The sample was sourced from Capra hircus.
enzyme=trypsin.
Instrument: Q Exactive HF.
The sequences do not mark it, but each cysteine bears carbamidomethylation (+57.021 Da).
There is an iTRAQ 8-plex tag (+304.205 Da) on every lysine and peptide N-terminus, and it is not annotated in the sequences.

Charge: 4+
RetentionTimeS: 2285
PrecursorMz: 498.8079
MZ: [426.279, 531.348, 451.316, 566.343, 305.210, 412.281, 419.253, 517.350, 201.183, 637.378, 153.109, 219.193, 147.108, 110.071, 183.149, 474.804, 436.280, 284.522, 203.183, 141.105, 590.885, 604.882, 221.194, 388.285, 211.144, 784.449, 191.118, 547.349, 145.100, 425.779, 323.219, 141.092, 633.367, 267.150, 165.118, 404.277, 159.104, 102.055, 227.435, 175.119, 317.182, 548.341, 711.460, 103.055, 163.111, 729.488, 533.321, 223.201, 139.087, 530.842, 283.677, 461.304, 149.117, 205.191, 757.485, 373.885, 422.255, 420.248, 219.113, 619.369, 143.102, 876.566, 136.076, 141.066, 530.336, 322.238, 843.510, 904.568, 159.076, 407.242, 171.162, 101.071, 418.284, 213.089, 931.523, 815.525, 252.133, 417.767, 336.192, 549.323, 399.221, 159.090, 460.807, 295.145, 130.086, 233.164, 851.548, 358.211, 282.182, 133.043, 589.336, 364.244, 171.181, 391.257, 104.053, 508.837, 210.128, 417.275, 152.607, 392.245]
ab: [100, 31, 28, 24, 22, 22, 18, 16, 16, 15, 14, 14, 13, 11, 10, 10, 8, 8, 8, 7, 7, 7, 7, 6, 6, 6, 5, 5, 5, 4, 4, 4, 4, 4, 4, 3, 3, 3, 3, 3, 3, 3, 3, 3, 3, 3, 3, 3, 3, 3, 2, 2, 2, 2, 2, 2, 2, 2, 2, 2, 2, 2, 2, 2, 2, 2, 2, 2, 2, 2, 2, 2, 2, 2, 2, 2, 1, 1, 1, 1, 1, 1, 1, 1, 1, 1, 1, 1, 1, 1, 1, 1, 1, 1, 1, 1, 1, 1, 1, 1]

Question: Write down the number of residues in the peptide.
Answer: Its length is 9 residues.

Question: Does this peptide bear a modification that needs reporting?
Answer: No, none.

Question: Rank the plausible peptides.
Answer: NKPLFFADK, 99%

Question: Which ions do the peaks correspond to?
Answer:
- internal PL-CO, 183.149
- internal FA-CO, 191.118
- internal PL, 211.144
- internal FA, 219.113
- internal FF-CO, 267.150
- y2++, 283.677
- internal FF, 295.145
- intact tag, 305.210
- internal PLF, 358.211
- a1+, 391.257
- b2-H2O++, 417.275
- b2-NH3++, 417.767
- b1+, 419.253
- b2++, 426.279
- y1+, 451.316
- b3++, 474.804
- b4++, 531.348
- y2-H2O+, 548.341
- y2-NH3+, 549.323
- y2+, 566.343
- b5++, 604.882
- y3-H2O+, 619.369
- y3+, 637.378
- y4+, 784.449
- b2+, 851.548
- y5+, 931.523

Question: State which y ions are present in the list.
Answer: y1, y2, y3, y4 and y5.

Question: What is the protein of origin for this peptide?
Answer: Annexin (A0A8C2RM88), residues 671 to 679; number of other genes with the same peptide: 3.